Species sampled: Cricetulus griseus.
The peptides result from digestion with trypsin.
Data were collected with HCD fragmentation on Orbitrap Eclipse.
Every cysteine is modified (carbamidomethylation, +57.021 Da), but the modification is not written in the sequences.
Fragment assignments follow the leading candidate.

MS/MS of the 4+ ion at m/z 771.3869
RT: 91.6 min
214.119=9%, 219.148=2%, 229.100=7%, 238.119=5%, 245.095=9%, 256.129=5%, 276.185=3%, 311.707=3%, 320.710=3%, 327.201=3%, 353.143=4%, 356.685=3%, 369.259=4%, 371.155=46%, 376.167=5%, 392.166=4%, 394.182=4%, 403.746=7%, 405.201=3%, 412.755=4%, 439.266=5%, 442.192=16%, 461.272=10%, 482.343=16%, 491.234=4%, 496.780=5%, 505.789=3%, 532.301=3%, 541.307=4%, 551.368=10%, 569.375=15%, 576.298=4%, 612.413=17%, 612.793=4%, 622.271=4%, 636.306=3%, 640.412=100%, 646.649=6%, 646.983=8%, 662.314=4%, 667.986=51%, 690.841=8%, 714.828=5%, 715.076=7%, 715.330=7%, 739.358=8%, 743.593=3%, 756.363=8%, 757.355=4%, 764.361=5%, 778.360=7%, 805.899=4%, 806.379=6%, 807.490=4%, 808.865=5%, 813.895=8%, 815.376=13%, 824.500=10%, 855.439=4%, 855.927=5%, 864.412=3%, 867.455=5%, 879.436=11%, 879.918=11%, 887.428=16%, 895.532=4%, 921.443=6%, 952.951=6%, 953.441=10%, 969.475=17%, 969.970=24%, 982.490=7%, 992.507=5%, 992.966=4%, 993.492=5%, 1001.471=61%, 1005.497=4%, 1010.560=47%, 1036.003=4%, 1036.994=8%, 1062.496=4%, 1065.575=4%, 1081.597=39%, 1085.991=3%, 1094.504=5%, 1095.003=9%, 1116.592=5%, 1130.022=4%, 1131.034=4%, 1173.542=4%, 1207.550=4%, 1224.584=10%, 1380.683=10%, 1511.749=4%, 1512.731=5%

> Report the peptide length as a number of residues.
28 residues.

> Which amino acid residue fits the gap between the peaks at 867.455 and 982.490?
Gap: 115.035 | Match: aspartate (D) | Residue mass: 115.027

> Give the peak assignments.
m/z 214.119: int(VN)
m/z 229.100: int(PM)
m/z 238.119: int(SAP-H2O)
m/z 256.129: int(SAP)
m/z 276.185: b5-H2O++
m/z 311.707: b6-H2O++
m/z 320.710: b6++
m/z 369.259: b3
m/z 371.155: int(PSAD)
m/z 376.167: int(PMF)
m/z 394.182: int(FVM[Oxidation])
m/z 403.746: b8-H2O++
m/z 412.755: b8++
m/z 439.266: b9-H2O++
m/z 442.192: int(PSADA)
m/z 461.272: y4
m/z 482.343: b4
m/z 496.780: b10-H2O++
m/z 505.789: b10++
m/z 532.301: b11-H2O++
m/z 541.307: b11++
m/z 551.368: b5-H2O
m/z 569.375: b5
m/z 576.298: y5
m/z 612.793: y10++
m/z 622.271: int(PMFVM[Oxidation])
m/z 640.412: b6
m/z 667.986: y17+++
m/z 690.841: y12++
m/z 739.358: y6
m/z 764.361: y13++
m/z 813.895: y14++
m/z 824.500: b8
m/z 867.455: y7
m/z 887.428: y15++
m/z 895.532: b9
m/z 952.951: y16++
m/z 969.475: y17-CH4SO++
m/z 969.970: y17-CH4SO++ 13C
m/z 982.490: y8
m/z 992.966: y17-NH3++
m/z 1001.471: y17++
m/z 1010.560: b10
m/z 1036.994: y18++
m/z 1081.597: b11
m/z 1085.991: y19-NH3++
m/z 1094.504: y19++
m/z 1095.003: y19++ 13C
m/z 1130.022: y20++
m/z 1173.542: y21++
m/z 1207.550: y10-NH3
m/z 1224.584: y10
m/z 1380.683: y12

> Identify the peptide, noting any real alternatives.
RVIISAPSADAPMFVM[Oxidation]GVNQDKYDNSLK [90%] / RVIISAPSADAPM[Oxidation]FVMGVNQDKYDNSLK [5%]

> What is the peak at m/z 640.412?
The signal at m/z 640.412 is annotated b6: the first 6 residues (RVIISA), charge 1+.

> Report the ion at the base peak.
At m/z 640.412 the ion is b6, which denotes the first 6 residues (RVIISA), charge 1+.